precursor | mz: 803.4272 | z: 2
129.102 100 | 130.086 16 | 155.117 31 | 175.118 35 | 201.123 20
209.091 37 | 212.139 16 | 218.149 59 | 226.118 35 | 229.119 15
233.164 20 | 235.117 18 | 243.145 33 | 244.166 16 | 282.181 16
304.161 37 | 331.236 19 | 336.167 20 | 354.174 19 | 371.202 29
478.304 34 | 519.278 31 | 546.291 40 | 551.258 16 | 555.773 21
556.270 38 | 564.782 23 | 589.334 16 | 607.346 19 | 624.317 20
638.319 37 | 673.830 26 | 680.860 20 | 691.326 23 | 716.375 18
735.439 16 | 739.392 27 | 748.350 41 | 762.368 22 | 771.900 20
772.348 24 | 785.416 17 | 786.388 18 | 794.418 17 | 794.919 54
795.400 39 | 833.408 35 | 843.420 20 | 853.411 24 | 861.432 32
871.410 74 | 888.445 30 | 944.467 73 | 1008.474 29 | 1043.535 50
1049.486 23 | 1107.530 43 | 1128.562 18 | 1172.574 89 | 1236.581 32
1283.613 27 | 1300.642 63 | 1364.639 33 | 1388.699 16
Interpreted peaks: nothing assigned
Ranking: not identified

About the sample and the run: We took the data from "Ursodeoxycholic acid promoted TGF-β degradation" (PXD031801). Sample from Mus musculus. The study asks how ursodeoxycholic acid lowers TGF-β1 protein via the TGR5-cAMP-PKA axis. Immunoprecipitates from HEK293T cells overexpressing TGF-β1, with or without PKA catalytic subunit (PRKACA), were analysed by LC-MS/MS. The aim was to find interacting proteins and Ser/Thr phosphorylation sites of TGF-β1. Enzyme used for proteolysis: trypsin. Instrument used: Orbitrap Fusion Lumos. Fragmentation used: HCD.